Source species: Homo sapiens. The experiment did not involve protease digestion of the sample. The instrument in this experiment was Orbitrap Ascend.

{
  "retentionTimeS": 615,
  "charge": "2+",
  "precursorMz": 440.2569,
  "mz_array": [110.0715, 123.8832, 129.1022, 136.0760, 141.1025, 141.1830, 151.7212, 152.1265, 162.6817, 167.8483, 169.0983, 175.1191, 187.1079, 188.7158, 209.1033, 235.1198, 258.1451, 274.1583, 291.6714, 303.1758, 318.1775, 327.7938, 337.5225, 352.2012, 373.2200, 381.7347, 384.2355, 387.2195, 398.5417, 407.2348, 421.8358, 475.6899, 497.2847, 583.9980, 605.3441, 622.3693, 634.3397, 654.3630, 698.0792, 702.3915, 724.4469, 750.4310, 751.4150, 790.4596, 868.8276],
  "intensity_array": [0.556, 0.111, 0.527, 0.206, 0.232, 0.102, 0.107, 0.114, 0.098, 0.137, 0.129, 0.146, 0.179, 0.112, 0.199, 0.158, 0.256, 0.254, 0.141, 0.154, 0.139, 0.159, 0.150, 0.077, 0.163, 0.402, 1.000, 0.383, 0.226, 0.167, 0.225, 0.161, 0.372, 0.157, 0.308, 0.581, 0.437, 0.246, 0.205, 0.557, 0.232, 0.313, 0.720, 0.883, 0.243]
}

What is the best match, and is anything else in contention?
KPKGPNPAA
Confidence: 99%

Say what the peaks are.
y3: 258.15
b6-NH3²⁺: 303.18
b8-NH3²⁺: 387.22
b6-NH3: 605.34
b6: 622.37
y7: 654.36
b7-NH3: 702.39
y8: 751.42
b8: 790.46